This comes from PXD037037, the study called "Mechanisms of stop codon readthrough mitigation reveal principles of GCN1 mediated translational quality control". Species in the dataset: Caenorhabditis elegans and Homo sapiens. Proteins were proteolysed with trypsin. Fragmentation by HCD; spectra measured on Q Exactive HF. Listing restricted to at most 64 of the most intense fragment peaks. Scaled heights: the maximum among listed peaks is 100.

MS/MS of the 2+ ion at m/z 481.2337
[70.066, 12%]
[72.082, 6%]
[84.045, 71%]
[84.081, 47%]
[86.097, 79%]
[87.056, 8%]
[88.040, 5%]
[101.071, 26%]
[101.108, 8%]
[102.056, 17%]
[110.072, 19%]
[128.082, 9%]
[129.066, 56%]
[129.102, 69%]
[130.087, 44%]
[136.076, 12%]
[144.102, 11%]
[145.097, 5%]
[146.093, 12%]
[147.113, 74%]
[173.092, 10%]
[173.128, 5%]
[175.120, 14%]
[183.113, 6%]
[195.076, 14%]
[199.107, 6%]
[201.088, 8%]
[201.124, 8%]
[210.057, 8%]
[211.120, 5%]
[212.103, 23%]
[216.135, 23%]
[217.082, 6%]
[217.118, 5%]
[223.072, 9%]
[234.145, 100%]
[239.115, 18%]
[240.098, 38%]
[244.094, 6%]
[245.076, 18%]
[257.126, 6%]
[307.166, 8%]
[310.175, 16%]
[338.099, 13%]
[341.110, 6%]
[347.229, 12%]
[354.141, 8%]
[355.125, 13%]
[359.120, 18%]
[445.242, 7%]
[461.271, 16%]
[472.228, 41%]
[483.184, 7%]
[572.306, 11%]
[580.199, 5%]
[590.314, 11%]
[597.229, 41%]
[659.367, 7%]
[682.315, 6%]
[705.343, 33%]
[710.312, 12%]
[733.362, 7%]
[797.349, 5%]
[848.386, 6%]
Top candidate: QQDENISK
Confidence in the match: 0.99
Next best: nothing close
PTMs: none; Chemical formula: C38H64N12O17; Mass error: +1.7 ppm; Bond coverage: 6 of 7; Protein: Myosin-2 (myo-2, P12845); Location: 1000-1007; Taxon: Caenorhabditis elegans; Observed mass: 960.453 Da; Order taken from the database: none
Assignments: 84.045 (imm E-H2O), 84.081 (imm K-NH3), 86.097 (imm L/I), 87.056 (imm N), 88.040 (imm D), 101.071 (a1), 101.108 (imm K), 102.056 (imm E), 129.102 (y1-H2O), 130.087 (y1-NH3), 147.113 (y1), 173.128 (int. IS-CO), 183.113 (int. IS-H2O), 201.124 (int. IS), 216.135 (y2-H2O), 217.082 (int. DE-CO), 217.118 (y2-NH3), 234.145 (y2), 239.115 (b2-H2O), 240.098 (b2-NH3), 244.094 (int. QD), 245.076 (int. DE), 257.126 (b2), 341.110 (int. DEN-H2O), 347.229 (y3), 354.141 (b3-H2O), 355.125 (b3-NH3), 359.120 (int. DEN), 461.271 (y4), 472.228 (prec-H2O++), 483.184 (b4-H2O), 572.306 (y5-H2O), 590.314 (y5), 597.229 (b5-H2O), 705.343 (y6), 710.312 (b6-H2O), 797.349 (b7-H2O)